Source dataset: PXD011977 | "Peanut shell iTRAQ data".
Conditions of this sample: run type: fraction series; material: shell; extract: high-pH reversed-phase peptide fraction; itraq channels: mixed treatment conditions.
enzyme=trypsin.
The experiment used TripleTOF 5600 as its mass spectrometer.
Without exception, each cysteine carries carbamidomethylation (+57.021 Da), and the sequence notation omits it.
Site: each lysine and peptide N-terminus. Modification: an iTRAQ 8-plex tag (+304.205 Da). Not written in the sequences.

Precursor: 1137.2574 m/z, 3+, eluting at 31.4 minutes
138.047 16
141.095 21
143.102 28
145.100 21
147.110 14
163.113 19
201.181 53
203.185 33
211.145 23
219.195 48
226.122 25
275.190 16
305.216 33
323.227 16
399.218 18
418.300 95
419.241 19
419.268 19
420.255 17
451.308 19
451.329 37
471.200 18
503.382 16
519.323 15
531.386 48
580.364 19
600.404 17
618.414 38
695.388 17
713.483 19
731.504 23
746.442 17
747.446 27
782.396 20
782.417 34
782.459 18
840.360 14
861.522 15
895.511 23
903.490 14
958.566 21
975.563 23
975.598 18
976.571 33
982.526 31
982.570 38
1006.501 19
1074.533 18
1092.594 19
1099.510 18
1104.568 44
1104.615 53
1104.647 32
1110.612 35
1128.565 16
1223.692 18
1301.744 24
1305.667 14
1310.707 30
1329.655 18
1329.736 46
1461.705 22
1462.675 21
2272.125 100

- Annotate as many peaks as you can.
  451.329	y1
580.364	y2
695.388	y3
782.417	y4
895.511	y5
982.526	y6
1110.612	y7
1223.692	y8
1310.707	y9
418.300	b1
531.386	b2
618.414	b3
731.504	b4
975.563	b6
1104.615	b7
1329.736	b9
1092.594	y7-H2O
600.404	b3-H2O
713.483	b4-H2O
503.382	a2
305.216	whole tag

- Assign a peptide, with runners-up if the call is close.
  LISIEDEPQPQSNTDQSLQSLSDEK (99%)

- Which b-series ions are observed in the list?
  b1, b2, b3, b4, b6, b7 and b9.

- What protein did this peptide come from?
  Transglutaminase-like domain-containing protein (Ahy_A06g027504, A0A445CNW0), residues 69 to 93.

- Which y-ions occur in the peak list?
  y1, y2, y3, y4, y5, y6, y7, y8 and y9.

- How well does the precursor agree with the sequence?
  With a calculated m/z of 1137.2525, the error comes to +4.3 ppm.